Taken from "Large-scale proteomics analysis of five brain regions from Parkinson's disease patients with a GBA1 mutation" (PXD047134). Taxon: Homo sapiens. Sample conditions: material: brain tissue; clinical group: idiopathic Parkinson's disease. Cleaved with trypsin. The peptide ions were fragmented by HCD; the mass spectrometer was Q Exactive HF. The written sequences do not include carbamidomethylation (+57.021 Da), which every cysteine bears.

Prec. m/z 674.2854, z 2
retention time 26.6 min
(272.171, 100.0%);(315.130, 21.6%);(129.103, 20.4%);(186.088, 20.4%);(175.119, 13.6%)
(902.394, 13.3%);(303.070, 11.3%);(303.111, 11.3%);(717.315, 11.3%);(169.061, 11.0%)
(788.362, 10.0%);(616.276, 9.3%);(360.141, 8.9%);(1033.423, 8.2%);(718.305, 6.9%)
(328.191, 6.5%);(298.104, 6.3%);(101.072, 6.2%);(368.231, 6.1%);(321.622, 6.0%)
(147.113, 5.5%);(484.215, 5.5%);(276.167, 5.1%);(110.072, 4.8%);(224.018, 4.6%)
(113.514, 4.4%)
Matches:
- GQEMNATGGDDPR (confidence 99%)
Modified residues: none | Calculated monoisotopic mass: 1346.5521 Da | Error: +3.1 ppm | Explained intensity: 70% | Bonds covered: 8 of 12 | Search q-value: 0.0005 | Protein: E3 ubiquitin-protein ligase parkin (PRKN, O60260) | Position in protein: 77-89 | Organism: Homo sapiens | Measured neutral mass: 1346.556 Da | Order taken from the database: G1-Q2, G8-D11
Matched peaks: 175.119 = y_1, 272.171 = y_2, 616.276 = y_6, 717.315 = y_7, 788.362 = y_8, 902.394 = y_9, 1033.423 = y_10, 186.088 = b_2, 315.130 = b_3, 484.215 = y_4-H2O, 169.061 = b_2-NH3, 298.104 = b_3-NH3, 101.072 = immonium Q